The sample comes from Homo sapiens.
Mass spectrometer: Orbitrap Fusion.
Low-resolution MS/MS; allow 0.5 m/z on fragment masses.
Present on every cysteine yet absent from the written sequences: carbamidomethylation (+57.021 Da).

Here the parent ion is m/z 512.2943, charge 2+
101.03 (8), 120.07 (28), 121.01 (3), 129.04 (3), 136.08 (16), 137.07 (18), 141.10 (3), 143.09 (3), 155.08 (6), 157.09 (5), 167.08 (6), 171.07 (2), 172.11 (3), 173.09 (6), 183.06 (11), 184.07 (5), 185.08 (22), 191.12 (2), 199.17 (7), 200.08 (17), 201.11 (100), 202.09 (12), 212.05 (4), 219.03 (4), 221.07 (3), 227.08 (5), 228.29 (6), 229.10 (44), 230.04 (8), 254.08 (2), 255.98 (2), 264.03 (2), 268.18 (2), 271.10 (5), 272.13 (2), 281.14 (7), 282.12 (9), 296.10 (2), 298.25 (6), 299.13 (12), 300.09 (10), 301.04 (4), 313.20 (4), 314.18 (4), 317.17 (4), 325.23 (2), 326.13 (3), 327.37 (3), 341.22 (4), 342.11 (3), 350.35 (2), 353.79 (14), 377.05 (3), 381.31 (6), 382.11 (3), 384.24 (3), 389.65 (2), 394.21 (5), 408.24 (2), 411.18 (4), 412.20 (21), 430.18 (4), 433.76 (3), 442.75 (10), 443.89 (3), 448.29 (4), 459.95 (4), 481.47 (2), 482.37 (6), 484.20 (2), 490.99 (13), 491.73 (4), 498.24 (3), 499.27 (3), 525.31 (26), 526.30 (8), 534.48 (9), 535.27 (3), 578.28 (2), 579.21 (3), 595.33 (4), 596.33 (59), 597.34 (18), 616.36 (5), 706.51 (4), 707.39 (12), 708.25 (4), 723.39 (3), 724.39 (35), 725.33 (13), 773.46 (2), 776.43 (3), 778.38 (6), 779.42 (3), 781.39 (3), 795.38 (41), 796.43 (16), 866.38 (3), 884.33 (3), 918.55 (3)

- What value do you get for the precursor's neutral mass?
  1022.574 Da, calculated as (m/z − 1.00728) × 2.

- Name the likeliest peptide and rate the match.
  DLAQALINR[Label:13C(6)15N(4)], probability 0.99

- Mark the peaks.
  201.11 (a2) | 596.33 (y5) | 229.10 (b2) | 795.38 (y7) | 724.39 (y6) | 525.31 (y4) | 185.08 (y1) | 412.20 (y3) | 597.34 (y5 iso1) | 796.43 (y7 iso1) | 299.13 (y2) | 707.39 (b7-H2O or y6-NH3) | 300.09 (b3) | 282.12 (b3-H2O or y2-NH3) | 526.30 (y4 iso1) | 281.14 (y2-H2O) | 167.08 (y1-H2O) | 778.38 (y7-NH3) | 394.21 (y3-H2O) | 595.33 (b6-NH3) | 411.18 (b4-NH3) | 779.42 (y7-NH3 iso1) | 499.27 (b5)

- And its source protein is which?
  28S rRNA (cytosine(4447)-C(5))-methyltransferase (NOP2, P46087), residues 323 to 331.

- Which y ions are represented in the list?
  y1, y2, y3, y4, y5, y6 and y7.